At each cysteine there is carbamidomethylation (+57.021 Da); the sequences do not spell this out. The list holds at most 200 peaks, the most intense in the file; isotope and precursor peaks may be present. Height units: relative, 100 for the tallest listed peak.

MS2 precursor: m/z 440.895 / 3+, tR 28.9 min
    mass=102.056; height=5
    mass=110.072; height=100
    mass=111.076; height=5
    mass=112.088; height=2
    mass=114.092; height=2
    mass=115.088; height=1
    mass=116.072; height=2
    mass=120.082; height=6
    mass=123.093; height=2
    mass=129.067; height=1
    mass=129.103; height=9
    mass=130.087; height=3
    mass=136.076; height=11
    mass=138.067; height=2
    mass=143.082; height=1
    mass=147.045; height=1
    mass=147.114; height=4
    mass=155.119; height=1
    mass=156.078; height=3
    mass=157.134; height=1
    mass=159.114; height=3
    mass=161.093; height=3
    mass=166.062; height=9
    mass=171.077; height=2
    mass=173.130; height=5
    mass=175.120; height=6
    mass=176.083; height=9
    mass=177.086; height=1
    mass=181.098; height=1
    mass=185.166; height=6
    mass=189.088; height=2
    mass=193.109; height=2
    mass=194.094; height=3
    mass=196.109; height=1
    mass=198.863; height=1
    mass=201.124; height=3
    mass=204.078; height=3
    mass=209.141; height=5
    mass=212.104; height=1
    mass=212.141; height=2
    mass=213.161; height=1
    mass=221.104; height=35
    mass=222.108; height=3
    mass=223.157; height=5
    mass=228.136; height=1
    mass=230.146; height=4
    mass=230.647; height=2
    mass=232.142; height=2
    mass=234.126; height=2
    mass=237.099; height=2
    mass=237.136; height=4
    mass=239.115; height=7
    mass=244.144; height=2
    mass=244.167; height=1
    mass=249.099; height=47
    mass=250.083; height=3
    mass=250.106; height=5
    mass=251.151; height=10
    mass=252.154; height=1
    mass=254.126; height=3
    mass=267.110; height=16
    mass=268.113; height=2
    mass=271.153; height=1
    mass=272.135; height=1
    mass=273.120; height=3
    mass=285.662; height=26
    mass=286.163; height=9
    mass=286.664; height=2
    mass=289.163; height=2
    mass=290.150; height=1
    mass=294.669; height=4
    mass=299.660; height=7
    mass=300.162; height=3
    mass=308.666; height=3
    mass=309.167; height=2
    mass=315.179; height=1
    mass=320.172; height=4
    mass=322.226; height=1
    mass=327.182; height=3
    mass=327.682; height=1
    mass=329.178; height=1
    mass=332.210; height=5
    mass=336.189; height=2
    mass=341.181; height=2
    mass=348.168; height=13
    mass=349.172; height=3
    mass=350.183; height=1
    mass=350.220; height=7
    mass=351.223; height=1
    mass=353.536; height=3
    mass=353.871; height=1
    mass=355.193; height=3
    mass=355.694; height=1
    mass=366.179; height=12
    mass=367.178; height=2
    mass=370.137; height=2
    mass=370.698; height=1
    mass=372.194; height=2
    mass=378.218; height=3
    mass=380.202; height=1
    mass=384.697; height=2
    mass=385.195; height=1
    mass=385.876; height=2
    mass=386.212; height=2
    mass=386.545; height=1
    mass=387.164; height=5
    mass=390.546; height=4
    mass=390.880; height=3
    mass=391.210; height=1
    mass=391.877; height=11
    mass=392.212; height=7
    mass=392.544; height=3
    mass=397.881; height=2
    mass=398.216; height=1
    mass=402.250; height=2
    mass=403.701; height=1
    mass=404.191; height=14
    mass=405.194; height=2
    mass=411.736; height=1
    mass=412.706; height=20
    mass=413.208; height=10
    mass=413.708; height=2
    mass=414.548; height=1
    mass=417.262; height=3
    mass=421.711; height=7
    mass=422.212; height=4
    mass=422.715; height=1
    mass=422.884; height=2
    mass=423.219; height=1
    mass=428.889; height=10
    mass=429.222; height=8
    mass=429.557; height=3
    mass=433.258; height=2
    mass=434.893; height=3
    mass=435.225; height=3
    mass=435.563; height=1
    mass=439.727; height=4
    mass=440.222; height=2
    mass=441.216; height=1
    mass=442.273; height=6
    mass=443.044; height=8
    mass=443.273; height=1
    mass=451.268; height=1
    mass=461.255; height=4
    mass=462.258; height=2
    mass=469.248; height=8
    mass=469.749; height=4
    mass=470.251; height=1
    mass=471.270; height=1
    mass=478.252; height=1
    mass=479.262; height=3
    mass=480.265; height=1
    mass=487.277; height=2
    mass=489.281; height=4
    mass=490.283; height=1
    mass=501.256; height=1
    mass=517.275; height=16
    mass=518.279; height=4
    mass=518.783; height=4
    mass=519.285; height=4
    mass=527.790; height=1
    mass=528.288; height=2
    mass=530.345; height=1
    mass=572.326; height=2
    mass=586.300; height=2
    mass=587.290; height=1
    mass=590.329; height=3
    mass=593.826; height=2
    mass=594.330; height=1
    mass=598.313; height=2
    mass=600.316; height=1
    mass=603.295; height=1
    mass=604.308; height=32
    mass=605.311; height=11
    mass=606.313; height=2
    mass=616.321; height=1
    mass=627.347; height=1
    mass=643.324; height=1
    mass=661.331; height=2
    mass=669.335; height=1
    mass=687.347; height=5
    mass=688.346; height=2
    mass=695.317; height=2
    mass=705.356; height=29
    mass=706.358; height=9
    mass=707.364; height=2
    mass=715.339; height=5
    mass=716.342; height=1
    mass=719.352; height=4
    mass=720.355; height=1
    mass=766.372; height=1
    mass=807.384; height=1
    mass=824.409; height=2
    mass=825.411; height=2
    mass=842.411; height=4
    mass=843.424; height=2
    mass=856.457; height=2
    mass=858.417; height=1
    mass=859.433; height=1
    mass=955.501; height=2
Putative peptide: EHVLHTSINRD (0.99)
Formula: C55H89N19O19
Monoisotopic mass: 1319.6582 Da
Intensity explained: 59%
Bond coverage: 9 of 10
Taxon: Candida albicans
Neutral mass: 1319.663 Da
Interpreted peaks: a1 at 102.056, H immonium at 110.072, H immonium M+1 at 111.076, R-NH3 immonium at 112.088, int(TS-CO) at 161.093, int(TS-H2O) at 171.077, int(SI-CO) at 173.130, int(VL-CO) at 185.166, int(TS) at 189.088, int(SI) at 201.124, int(HV-CO) at 209.141, int(VL) at 213.161, int(LH-CO) at 223.157, int(IN) at 228.136, int(HV) at 237.136, a2 at 239.115, b2-H2O at 249.099, b2-H2O M+1 at 250.106, int(LH) at 251.151, int(LH) M+1 at 252.154, b2 at 267.110, b2 M+1 at 268.113, int(NR) at 271.153, y2-H2O at 272.135, y2-NH3 at 273.120, y2 at 290.150, b5-H2O++ at 299.660, b5-H2O++ M+1 at 300.162, b5++ at 308.666, b5++ M+1 at 309.167, b3-H2O at 348.168, b3-H2O M+1 at 349.172, b6-H2O++ at 350.183, int(HVL) at 350.220, int(HVL) M+1 at 351.223, b3 at 366.179, y3-NH3 at 387.164, y10+++ at 397.881, y10+++ M+1 at 398.216, y3 at 404.191, y3 M+1 at 405.194, y7-H2O++ at 412.706, y7-H2O++ M+1 at 413.208, y7-H2O++ M+2 at 413.708, y7++ at 421.711, y7++ M+1 at 422.212, y7++ M+2 at 422.715, parent-H2O+++ at 434.893, parent-H2O+++ M+1 at 435.225, parent-H2O+++ M+2 at 435.563, a4 at 451.268, b4-H2O at 461.255, b4-H2O M+1 at 462.258, y8-H2O++ at 469.248, y8-H2O++ M+1 at 469.749, y8-H2O++ M+2 at 470.251, int(SINR) at 471.270, y8++ at 478.252, b4 at 479.262, b4 M+1 at 480.265, int(HVLH) at 487.277, y4 at 517.275, y4 M+1 at 518.279, y9-H2O++ at 518.783, y9-H2O++ M+1 at 519.285, y9++ at 527.790, y9++ M+1 at 528.288, y5-H2O at 586.300, b5-H2O at 598.313, y5 at 604.308, y5 M+1 at 605.311, y5 M+2 at 606.313, b5 at 616.321, y6-H2O at 687.347, y6-H2O M+1 at 688.346, y6 at 705.356, y6 M+1 at 706.358, y6 M+2 at 707.364, y7-H2O at 824.409, y7-H2O M+1 at 825.411, y7 at 842.411, y8 at 955.501

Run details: Organism: Candida albicans. Experimental condition: material: isolated mitochondria; extract: FASP trypsin digest. Enzymatic digestion was performed using trypsin. Instrument: LTQ Orbitrap Elite; fragmentation: HCD.